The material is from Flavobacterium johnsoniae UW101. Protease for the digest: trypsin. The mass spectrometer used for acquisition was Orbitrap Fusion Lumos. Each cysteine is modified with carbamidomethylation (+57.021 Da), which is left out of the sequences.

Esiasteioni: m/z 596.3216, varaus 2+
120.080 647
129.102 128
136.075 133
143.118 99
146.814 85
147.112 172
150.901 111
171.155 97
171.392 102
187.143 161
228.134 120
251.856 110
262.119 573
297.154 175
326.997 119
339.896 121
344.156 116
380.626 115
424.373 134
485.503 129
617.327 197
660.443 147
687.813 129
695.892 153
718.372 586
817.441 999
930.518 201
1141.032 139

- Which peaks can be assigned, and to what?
  y1 +K: 147.112
y5: 617.327
y6 +T: 718.372
y7 +V: 817.441
y8 +I: 930.518
b3 +GGF: 262.119
y1-H2O: 129.102
int. QV: 228.134
int. TNQ: 344.156
imm F: 120.080

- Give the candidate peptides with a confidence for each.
  GGFIVTNQVEK
Estimated probability: 99%
Other candidates: none in contention